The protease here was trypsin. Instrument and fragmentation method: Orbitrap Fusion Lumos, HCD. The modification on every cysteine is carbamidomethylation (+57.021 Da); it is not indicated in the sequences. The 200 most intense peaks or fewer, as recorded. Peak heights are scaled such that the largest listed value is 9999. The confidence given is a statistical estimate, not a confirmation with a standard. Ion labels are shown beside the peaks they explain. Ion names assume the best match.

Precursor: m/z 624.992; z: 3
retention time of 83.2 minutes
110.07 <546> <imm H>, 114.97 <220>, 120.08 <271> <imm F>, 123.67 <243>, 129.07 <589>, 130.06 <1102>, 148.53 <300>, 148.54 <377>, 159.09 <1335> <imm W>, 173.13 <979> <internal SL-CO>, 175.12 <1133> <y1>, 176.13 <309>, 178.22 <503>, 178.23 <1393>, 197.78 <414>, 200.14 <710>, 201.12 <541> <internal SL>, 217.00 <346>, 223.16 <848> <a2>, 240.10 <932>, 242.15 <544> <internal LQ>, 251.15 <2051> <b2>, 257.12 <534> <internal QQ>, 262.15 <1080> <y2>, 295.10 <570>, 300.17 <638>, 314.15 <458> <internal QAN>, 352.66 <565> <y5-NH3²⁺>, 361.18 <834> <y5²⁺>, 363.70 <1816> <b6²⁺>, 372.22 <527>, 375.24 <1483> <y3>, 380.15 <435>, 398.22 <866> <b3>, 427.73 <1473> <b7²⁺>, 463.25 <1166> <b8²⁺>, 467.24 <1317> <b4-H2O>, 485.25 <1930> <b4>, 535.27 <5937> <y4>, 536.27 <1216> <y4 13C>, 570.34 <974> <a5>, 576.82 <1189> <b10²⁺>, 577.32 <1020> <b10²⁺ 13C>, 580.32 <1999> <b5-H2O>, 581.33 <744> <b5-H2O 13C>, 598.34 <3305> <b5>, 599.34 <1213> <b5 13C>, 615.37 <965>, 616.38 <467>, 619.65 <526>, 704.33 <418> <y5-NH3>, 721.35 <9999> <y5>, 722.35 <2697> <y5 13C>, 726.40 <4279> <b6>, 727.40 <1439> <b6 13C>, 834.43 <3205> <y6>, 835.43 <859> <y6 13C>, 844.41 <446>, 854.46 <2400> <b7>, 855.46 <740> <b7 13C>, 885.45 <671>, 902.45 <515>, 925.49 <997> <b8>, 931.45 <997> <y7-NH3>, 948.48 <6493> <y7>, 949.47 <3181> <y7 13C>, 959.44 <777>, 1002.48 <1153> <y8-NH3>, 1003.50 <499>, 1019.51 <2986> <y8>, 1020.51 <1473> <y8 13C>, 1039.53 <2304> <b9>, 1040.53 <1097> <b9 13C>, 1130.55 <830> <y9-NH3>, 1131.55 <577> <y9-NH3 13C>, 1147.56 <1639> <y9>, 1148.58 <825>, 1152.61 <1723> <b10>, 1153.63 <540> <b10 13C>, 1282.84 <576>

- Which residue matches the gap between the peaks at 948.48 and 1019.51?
  With a residue mass of 71.04, alanine (A) matches the gap of 71.03.

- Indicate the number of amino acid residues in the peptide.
  Number of residues: 15.

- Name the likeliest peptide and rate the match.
  HLFSLQQANLWCLSR [0.99]

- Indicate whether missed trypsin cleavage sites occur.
  None were missed.

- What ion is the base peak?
  It is y5 at m/z 721.35: the last 5 residues (WCLSR), charge 1+.

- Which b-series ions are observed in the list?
  b2, b3, b4, b5, b6, b7, b8, b9 and b10.